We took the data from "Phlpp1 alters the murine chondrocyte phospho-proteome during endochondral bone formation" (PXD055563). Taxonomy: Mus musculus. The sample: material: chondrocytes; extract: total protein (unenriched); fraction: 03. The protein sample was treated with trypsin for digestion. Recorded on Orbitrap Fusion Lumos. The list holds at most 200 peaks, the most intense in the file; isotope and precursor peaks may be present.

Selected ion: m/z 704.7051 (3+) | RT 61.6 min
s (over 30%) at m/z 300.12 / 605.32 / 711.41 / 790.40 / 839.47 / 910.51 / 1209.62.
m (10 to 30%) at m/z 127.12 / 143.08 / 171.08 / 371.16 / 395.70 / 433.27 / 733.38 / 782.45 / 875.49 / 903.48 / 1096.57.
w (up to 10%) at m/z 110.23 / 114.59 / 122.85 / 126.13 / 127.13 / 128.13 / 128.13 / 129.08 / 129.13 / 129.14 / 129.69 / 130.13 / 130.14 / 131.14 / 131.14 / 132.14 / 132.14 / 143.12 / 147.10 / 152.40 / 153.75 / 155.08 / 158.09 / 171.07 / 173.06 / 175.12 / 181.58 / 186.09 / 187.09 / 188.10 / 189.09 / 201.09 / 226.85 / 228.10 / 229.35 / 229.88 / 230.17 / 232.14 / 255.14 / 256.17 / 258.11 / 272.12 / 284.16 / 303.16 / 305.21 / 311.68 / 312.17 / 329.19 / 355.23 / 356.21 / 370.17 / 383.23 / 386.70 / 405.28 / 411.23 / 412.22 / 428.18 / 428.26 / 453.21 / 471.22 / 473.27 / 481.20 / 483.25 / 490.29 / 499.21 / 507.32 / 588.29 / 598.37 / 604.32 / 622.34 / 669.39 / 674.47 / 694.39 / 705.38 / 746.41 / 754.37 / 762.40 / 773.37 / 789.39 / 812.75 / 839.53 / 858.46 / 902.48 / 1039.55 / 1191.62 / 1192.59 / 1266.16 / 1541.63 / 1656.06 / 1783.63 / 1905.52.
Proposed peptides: {"(tmtpro)-QGDQGIP(ox)GEAGAP(ox)GLVGPR": "strong, 90%"}
Molecular formula: C83[13C]7H147N25[15N]2O31
Share of listed intensity explained: 86%
Backbone bonds with an ion: 16 of 18
From protein: Collagen alpha-1(II) chain (Col2a1, P28481)
Taxon: Mus musculus
Order taken from the database: G14-L15, G17-P18
Peak assignments: b5 (790.40), y13 (1209.62), y7 (711.41), y9 (839.47), y10 (910.51), b3 (605.32), P(ox)GE internal (300.12), b6 (903.48), P(ox)G internal (171.08), b1 (433.27), b4 (733.38), a6 (875.49), y12 (1096.57), y8 (782.45), tag reporter (127.12), P(ox)GEA internal (371.16), P(ox)G-CO internal (143.08), y11 (1039.55), y3-NH3 (312.17), tag reporter (127.13), tag reporter (130.14), tag reporter (126.13), GIP(ox) internal (284.16), y3 (329.19), tag reporter (129.13), tag reporter (129.14), b2 (490.29), y7-NH3 (694.39), tag reporter (131.14), tag reporter (130.13), tag reporter (128.13), P(ox)GEAGA internal (499.21), tag reporter (132.14), tag reporter (128.13), y6 (598.37), a5 (762.40), tag reporter (131.14), tag ion (305.21), a4 (705.38), y4 (428.26), y2-NH3 (255.14), P(ox)GEAG internal (428.18), y4-NH3 (411.23), y1 (175.12), GEA internal (258.11), y13-H2O (1191.62), P(ox)GLV internal (383.23), y13-NH3 (1192.59), y7++ (356.21), b2-NH3 (473.27), EA internal (201.09), a1 (405.28), QGIP(ox) internal (412.22), QG internal (186.09), b5-NH3 (773.37), b3-NH3 (588.29), GD internal (173.06), y1-NH3 (158.09), GP internal (155.08), tag reporter (132.14)